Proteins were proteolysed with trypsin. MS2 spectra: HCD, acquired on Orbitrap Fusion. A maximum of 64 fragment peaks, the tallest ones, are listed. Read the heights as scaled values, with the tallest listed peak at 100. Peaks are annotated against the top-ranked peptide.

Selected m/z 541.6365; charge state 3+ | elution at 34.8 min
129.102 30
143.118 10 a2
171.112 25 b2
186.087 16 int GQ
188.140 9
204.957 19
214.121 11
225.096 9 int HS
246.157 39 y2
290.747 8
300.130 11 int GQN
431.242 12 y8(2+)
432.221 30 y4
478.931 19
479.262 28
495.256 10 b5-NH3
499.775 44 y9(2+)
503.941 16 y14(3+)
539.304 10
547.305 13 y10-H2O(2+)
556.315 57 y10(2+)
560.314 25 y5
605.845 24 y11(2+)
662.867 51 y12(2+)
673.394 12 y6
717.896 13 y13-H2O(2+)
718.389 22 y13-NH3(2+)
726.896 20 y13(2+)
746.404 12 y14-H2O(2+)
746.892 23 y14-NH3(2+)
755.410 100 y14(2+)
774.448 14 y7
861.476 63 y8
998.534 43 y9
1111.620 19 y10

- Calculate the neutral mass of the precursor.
  Evaluating 3 × (m/z − 1.00728) gives 1621.888 Da.

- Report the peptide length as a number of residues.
  Length: 15 residues.

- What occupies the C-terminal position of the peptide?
  It is arginine (R).

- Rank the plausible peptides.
  1. LGQNVLHSTLKGEAR | secure, 99%